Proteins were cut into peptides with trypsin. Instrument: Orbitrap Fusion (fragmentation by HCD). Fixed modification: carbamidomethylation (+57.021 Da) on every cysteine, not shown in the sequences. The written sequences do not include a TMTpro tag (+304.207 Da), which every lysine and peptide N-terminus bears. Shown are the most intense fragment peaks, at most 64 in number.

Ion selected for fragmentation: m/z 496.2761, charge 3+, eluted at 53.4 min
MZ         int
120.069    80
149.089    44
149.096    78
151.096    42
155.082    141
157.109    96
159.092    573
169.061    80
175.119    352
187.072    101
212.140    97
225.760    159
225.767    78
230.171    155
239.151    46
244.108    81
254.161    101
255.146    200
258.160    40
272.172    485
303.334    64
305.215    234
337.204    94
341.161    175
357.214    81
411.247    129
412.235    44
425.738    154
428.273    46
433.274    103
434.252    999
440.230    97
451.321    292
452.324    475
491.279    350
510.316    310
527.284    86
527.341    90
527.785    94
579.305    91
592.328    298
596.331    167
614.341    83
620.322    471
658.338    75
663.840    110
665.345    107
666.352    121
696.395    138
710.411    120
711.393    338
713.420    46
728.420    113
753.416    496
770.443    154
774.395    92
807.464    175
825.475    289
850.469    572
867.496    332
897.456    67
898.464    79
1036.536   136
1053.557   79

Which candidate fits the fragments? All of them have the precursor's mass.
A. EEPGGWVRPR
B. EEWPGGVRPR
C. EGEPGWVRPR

C fits best.

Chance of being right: 99%
Annotated peaks: Imm-W (159.092), y7-NH3 (850.469), y6-NH3 (753.416), y2 (272.172), b3 (620.322), y1 (175.119), b2 (491.279), y7 (867.496), y4-NH3 (510.316), a3 (592.328), intact tag (305.215), y2-NH3 (255.146), internal-PGW (341.161), internal-PGWVR (596.331), y6 (770.443), y7-NH3 2+ (425.738), internal-PG (155.082), y5-NH3 (696.395), y9-NH3 (1036.536), y3-NH3 (411.247), internal-GE (187.072), y2-H2O (254.161), internal-PGWV (440.230), y1-H2O (157.109), y9 2+ iso1 (527.785), b5 (774.395), y4 (527.341), y9 2+ (527.284), internal-GW (244.108), y5 2+ (357.214), internal-GE-H2O (169.061), y9 (1053.557), y3 (428.273), y5 (713.420)